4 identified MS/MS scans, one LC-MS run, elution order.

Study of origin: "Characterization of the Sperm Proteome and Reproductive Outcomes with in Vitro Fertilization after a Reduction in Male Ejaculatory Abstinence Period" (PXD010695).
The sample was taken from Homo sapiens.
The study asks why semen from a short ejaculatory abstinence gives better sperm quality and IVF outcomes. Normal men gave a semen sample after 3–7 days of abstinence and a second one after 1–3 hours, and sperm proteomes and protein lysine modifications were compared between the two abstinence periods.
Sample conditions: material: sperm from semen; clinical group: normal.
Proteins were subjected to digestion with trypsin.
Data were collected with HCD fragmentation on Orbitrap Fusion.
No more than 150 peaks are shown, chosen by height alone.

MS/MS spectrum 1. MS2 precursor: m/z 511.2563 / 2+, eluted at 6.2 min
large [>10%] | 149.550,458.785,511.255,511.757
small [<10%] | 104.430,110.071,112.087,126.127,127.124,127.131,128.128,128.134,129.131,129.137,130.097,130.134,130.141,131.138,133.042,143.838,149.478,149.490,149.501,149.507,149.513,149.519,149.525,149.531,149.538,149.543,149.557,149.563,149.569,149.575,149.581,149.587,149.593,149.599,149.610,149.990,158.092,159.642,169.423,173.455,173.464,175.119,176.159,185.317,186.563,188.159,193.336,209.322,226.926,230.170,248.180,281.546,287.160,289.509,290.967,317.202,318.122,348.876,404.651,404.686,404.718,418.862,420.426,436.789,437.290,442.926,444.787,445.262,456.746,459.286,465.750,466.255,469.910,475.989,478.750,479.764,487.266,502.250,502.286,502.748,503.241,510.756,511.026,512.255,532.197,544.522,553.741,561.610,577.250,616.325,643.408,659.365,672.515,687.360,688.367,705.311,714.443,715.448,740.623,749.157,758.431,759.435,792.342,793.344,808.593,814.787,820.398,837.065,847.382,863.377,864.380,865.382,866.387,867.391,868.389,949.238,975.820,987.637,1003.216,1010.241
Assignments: 175.119 y1 +R; 577.250 y6; 705.311 y7 +Q; 317.202 b1 +[+229.1629]-S; 445.262 b2 +Q; 502.286 b3 +G; 616.325 b5 +GG; 687.360 b6 +A; 847.382 b7 +C[+57.0215]; 158.092 y1-NH3; 318.122 y2-NH3; 659.365 a6; 502.250 parent-H2O++; 502.748 parent-NH3++; 511.255 parent++; 112.087 imm. R-NH3; 133.042 imm. C(cam); 230.170 whole tag; 126.127 tag reporter; 127.124 tag reporter; 127.131 tag reporter; 128.128 tag reporter; 128.134 tag reporter; 129.131 tag reporter; 129.137 tag reporter; 130.134 tag reporter; 130.141 tag reporter; 131.138 tag reporter; 511.757 parent++ iso1; 512.255 parent++ iso2; 688.367 b6 iso1
Candidate sequences:
* [+229.1629]-SQGGGAC[+57.0215]R | very likely
Modified residues: a TMT 6/10/11-plex tag on the N-terminus and carbamidomethylation on C7; Molecular formula: C36[13C]4H69N14[15N]O14S; Monoisotopic mass: 1020.4974 Da; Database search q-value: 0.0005; From protein: Latent-transforming growth factor beta-binding protein 3 (LTBP3, Q9NS15); Neutral mass: 1020.498 Da

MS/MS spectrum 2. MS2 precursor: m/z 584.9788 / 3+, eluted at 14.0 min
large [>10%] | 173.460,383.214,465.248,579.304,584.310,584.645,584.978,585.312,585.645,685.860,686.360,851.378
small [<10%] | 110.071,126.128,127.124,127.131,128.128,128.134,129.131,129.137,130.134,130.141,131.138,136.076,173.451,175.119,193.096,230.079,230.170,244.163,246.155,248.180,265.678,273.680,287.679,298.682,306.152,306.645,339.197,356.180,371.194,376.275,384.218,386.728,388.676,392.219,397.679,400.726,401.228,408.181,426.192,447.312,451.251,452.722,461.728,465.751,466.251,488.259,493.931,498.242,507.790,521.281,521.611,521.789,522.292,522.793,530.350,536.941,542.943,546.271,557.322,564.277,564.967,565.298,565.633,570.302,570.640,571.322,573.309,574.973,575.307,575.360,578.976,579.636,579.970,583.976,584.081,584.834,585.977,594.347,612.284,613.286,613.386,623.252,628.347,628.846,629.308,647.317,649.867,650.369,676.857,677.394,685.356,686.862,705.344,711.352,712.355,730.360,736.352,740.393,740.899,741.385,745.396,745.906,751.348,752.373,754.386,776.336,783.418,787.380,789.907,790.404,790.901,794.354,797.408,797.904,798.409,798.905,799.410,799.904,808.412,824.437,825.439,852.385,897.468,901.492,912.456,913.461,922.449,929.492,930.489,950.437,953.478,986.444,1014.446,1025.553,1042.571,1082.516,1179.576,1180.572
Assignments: 175.119 y1 +R; 246.155 y2 +A; 383.214 y3 +H; 498.242 y4 +D; 612.284 y5 +N; 306.645 y5++; 711.352 y6 +V; 356.180 y6++; 824.437 y7 +L; 953.478 y8 +E; 1082.516 y9 +E; 1179.576 y10 +P; 244.163 b2++ +[+229.1629]-RT; 287.679 b3++ +S; 400.726 b5++ +PE; 929.492 b6 +E; 465.248 b6++; 1042.571 b7 +L; 521.789 b7++; 571.322 b8++ +V; 628.347 b9++ +N; 685.860 b10++ +D; 754.386 b11++ +H; 789.907 b12++ +A; 557.322 b3-NH3; 783.418 b5-NH3; 912.456 b6-NH3; 1025.553 b7-NH3; 676.857 b10-H2O++; 901.492 a6; 578.976 parent-H2O+++; 579.304 parent-NH3+++; 584.978 parent+++; 110.071 imm. H; 230.170 whole tag; 126.128 tag reporter; 127.124 tag reporter; 127.131 tag reporter; 128.128 tag reporter; 128.134 tag reporter; 129.131 tag reporter; 129.137 tag reporter; 130.134 tag reporter; 130.141 tag reporter; 131.138 tag reporter; 384.218 y3 iso1; 401.228 b5++ iso1; 465.751 b6++ iso1; 466.251 b6++ iso2; 522.292 b7++ iso1; 522.793 b7++ iso2; 579.636 parent-NH3+++ iso1; 579.970 parent-NH3+++ iso2; 585.312 parent+++ iso1; 585.645 parent+++ iso2; 585.977 parent+++ iso3; 613.286 y5 iso1; 628.846 b9++ iso1; 686.360 b10++ iso1; 686.862 b10++ iso2; 712.355 y6 iso1; 790.404 b12++ iso1; 790.901 b12++ iso2; 825.439 y7 iso1; 913.461 b6-NH3 iso1; 930.489 b6 iso1; 1180.572 y10 iso1
Candidate sequences:
* [+229.1629]-RTSPEELVNDHAR | near certain
Modified residues: a TMT 6/10/11-plex tag on the N-terminus; Molecular formula: C70[13C]4H122N23[15N]O25; Monoisotopic mass: 1751.9117 Da; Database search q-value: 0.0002; Neutral mass: 1751.915 Da

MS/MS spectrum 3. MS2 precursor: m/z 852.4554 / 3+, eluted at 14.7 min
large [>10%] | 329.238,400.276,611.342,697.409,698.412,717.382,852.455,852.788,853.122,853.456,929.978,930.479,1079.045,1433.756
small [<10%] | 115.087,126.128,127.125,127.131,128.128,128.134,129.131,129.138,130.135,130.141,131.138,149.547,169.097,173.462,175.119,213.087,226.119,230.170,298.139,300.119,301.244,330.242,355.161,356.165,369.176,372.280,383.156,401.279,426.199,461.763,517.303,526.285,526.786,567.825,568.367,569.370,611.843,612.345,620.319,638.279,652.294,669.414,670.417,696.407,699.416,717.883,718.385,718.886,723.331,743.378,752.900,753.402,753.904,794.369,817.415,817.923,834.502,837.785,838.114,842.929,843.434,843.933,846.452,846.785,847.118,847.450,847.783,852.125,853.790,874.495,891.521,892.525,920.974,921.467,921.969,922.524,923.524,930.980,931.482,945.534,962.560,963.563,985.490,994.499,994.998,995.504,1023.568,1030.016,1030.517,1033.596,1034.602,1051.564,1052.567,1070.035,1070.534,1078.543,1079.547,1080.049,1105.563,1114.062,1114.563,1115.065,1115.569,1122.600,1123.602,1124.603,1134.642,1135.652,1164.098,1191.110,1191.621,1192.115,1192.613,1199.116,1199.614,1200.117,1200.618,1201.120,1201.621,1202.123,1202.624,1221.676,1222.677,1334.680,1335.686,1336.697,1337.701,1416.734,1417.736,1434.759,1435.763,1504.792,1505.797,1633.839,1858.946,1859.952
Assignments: 175.119 y1 +R; 834.502 y6; 891.521 y7 +G; 962.560 y8 +A; 1033.596 y9 +A; 517.303 y9++; 1134.642 y10 +T; 567.825 y10++; 1221.676 y11 +S; 611.342 y11++; 1336.697 y12 +D; 1433.756 y13 +P; 717.382 y13++; 1504.792 y14 +A; 752.900 y14++; 1633.839 y15 +E; 817.415 y15++; 1858.946 y17 +PQ; 929.978 y17++; 994.499 y18++ +E; 1030.016 y19++ +A; 1078.543 y20++ +P; 1114.062 y21++ +A; 329.238 b1 +[+229.1629]-V; 400.276 b2 +A; 568.367 b4 +PA; 697.409 b5 +E; 922.524 b7 +PQ; 1051.564 b8 +E; 1122.600 b9 +A; 1334.680 b11 +PD; 874.495 y7-NH3; 945.534 y8-NH3; 1416.734 y13-NH3; 920.974 y17-H2O++; 921.467 y17-NH3++; 985.490 y18-H2O++; 1070.035 y20-NH3++; 1105.563 b9-NH3; 301.244 a1; 372.280 a2; 669.414 a5; 1023.568 a8; 846.452 parent-H2O+++; 846.785 parent-NH3+++; 852.455 parent+++; 169.097 internal-AP; 213.087 internal-PD; 226.119 internal-PQ; 298.139 internal-PAE; 300.119 internal-PDS; 355.161 internal-EPQ; 369.176 internal-APAE; 426.199 internal-AEPQ; 638.279 internal-PQEAPD; 652.294 internal-PAEPQE; 230.170 whole tag; 126.128 tag reporter; 127.125 tag reporter; 127.131 tag reporter; 128.128 tag reporter; 128.134 tag reporter; 129.131 tag reporter; 129.138 tag reporter; 130.135 tag reporter; 130.141 tag reporter; 131.138 tag reporter; 330.242 b1 iso1; 356.165 internal-EPQ iso1; 401.279 b2 iso1; 569.370 b4 iso1; 611.843 y11++ iso1; 612.345 y11++ iso2; 670.417 a5 iso1; 698.412 b5 iso1; 699.416 b5 iso2; 717.883 y13++ iso1; 718.385 y13++ iso2; 718.886 y13++ iso3; 753.402 y14++ iso1; 753.904 y14++ iso2; 817.923 y15++ iso1; 847.118 parent-NH3+++ iso1; 847.450 parent-NH3+++ iso2; 847.783 parent-NH3+++ iso3; 852.788 parent+++ iso1; 853.122 parent+++ iso2; 853.456 parent+++ iso3; 892.525 y7 iso1; 921.969 y17-NH3++ iso1; 923.524 b7 iso1; 930.479 y17++ iso1; 930.980 y17++ iso2; 931.482 y17++ iso3; 963.563 y8 iso1; 994.998 y18++ iso1; 995.504 y18++ iso2; 1030.517 y19++ iso1; 1034.602 y9 iso1; 1052.567 b8 iso1; 1070.534 y20-NH3++ iso1; 1079.045 y20++ iso1; 1079.547 y20++ iso2; 1080.049 y20++ iso3; 1114.563 y21++ iso1; 1115.065 y21++ iso2; 1115.569 y21++ iso3; 1123.602 b9 iso1; 1124.603 b9 iso2; 1135.652 y10 iso1; 1222.677 y11 iso1; 1335.686 b11 iso1; 1337.701 y12 iso1; 1417.736 y13-NH3 iso1; 1434.759 y13 iso1; 1435.763 y13 iso2; 1505.797 y14 iso1; 1859.952 y17 iso1
Candidate sequences:
* [+229.1629]-VAPAEPQEAPDSTAAGGSASK[+229.1629]R | near certain
Modified residues: a TMT 6/10/11-plex tag on the N-terminus and a TMT 6/10/11-plex tag on K21; Molecular formula: C102[13C]8H181N29[15N]2O38; Monoisotopic mass: 2554.3393 Da; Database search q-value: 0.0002; From protein: Triokinase/FMN cyclase (TKFC, Q3LXA3); Neutral mass: 2554.344 Da

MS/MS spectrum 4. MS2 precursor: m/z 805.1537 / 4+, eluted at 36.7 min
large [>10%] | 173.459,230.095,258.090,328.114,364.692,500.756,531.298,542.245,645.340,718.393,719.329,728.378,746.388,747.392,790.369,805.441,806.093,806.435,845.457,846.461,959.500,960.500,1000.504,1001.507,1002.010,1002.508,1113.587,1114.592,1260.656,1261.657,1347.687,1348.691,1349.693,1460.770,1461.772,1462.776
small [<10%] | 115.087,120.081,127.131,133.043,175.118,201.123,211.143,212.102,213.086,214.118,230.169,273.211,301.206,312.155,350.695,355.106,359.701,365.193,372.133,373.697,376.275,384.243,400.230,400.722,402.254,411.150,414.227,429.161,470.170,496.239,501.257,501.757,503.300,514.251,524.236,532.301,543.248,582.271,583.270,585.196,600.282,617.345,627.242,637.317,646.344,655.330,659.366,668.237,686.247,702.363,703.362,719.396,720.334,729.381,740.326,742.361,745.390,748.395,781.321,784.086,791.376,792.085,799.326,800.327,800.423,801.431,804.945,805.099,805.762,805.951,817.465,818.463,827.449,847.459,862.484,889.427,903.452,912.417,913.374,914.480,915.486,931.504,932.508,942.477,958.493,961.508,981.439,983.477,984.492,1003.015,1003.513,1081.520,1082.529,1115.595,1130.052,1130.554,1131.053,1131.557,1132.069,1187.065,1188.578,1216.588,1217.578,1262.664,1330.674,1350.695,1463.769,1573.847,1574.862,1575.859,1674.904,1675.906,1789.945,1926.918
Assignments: 175.118 y1 +R; 582.271 y4 +MFE; 719.329 y5 +H; 790.369 y6 +A; 903.452 y7 +L; 1000.504 y8 +P; 500.756 y8++; 1113.587 y9 +L; 1260.656 y10 +F; 1347.687 y11 +S; 1460.770 y12 +I; 1573.847 y13 +L; 1674.904 y14 +T; 1789.945 y15 +D; 1081.520 y18++ +C[+57.0215]PD; 1130.052 y19++ +P; 1187.065 y20++ +N; 301.206 b1 +[+229.1629]-A; 402.254 b2 +T; 531.298 b3 +E; 645.340 b4 +N; 746.388 b5 +T; 845.457 b6 +V; 959.500 b7 +N; 1216.588 b9 +PC[+57.0215]; 983.477 y8-NH3; 384.243 b2-H2O; 728.378 b5-H2O; 827.449 b6-H2O; 942.477 b7-NH3; 273.211 a1; 503.300 a3; 617.345 a4; 718.393 a5; 817.465 a6; 931.504 a7; 201.123 internal-TV; 211.143 internal-LP; 212.102 internal-NP; 213.086 internal-PD; 214.118 internal-VN; 230.095 internal-PC[+57.0215]-CO; 258.090 internal-PC[+57.0215]; 328.114 internal-PDD; 372.133 internal-NPC[+57.0215]; 429.161 internal-PDDT; 470.170 internal-PC[+57.0215]PD; 542.245 internal-PDDTL; 585.196 internal-PC[+57.0215]PDD; 655.330 internal-PDDTLI; 686.247 internal-PC[+57.0215]PDDT; 120.081 imm. F; 133.043 imm. C(cam); 230.169 whole tag; 127.131 tag reporter; 501.257 y8++ iso1; 501.757 y8++ iso2; 532.301 b3 iso1; 543.248 internal-PDDTL iso1; 583.270 y4 iso1; 646.344 b4 iso1; 719.396 a5 iso1; 720.334 y5 iso1; 729.381 b5-H2O iso1; 747.392 b5 iso1; 748.395 b5 iso2; 791.376 y6 iso1; 818.463 a6 iso1; 846.461 b6 iso1; 847.459 b6 iso2; 932.508 a7 iso1; 960.500 b7 iso1; 961.508 b7 iso2; 1001.507 y8 iso1; 1002.508 y8 iso2; 1003.513 y8 iso3; 1114.592 y9 iso1; 1115.595 y9 iso2; 1130.554 y19++ iso1; 1131.053 y19++ iso2; 1131.557 y19++ iso3; 1261.657 y10 iso1; 1262.664 y10 iso2; 1348.691 y11 iso1; 1349.693 y11 iso2; 1350.695 y11 iso3; 1461.772 y12 iso1; 1462.776 y12 iso2; 1463.769 y12 iso3; 1574.862 y13 iso1; 1575.859 y13 iso2; 1675.906 y14 iso1
Candidate sequences:
* [+229.1629]-ATENTVNPC[+57.0215]PDDTLISFLPLAHMFER | near certain
Modified residues: a TMT 6/10/11-plex tag on the N-terminus and carbamidomethylation on C9; Molecular formula: C139[13C]4H222N35[15N]O44S2; Monoisotopic mass: 3216.5787 Da; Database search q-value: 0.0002; From protein: Long-chain-fatty-acid--CoA ligase 1 (ACSL1, P33121); Neutral mass: 3216.586 Da